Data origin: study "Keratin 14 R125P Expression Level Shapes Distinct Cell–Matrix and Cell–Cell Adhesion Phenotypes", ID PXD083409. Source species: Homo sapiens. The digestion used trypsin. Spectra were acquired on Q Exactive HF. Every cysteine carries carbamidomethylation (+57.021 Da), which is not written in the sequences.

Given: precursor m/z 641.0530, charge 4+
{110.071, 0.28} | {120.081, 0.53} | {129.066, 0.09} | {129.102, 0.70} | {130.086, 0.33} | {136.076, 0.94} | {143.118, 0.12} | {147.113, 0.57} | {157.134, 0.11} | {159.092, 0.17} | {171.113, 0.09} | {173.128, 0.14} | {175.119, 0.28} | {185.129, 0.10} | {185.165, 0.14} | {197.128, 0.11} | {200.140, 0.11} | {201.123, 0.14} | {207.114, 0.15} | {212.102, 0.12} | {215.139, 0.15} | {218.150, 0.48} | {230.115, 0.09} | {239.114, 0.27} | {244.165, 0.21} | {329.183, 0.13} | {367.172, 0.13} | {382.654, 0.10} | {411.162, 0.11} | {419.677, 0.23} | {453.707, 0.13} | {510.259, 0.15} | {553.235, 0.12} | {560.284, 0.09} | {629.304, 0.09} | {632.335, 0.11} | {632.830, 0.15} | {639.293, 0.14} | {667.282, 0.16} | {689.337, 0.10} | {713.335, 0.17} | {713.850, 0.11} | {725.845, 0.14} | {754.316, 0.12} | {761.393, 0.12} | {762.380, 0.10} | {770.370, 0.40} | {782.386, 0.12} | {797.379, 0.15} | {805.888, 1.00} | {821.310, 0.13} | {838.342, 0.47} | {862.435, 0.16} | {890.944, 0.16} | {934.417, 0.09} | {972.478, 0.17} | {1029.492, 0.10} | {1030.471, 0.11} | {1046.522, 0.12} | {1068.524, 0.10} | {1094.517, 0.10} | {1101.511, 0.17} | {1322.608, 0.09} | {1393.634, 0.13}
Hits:
1) THQGENNGLANSIRDSLN[+0.9840]EYEAK: high, 95%
Modifications: deamidation on N18; Calculated monoisotopic mass: 2560.1790 Da; Precursor error: +1.5 ppm; Cleavages seen: 14 of 22; Source protein: Laminin subunit alpha-3 (LAMA3, Q16787); Species: Homo sapiens
Labelled peaks: 147.113 = y1, 218.150 = y2, 510.259 = y4, 639.293 = y5, 754.316 = y6, 713.335 = y12^2, 770.370 = y13^2, 805.888 = y14^2, 862.435 = y15^2, 890.944 = y16^2, 239.114 = b2, 367.172 = b3, 553.235 = b5, 667.282 = b6, 838.342 = b8, 419.677 = b8^2, 129.102 = y1-H2O, 130.086 = y1-NH3, 200.140 = y2-H2O, 201.123 = y2-NH3, 329.183 = y3-H2O, 797.379 = y14-NH3^2, 382.654 = b7-NH3^2, 821.310 = b8-NH3, 411.162 = b8-NH3^2, 934.417 = b9-NH3, 143.118 = int. GL-CO, 157.134 = int. LA-CO, 171.113 = int. GL, 185.129 = int. LA, 110.071 = imm H, 136.076 = imm Y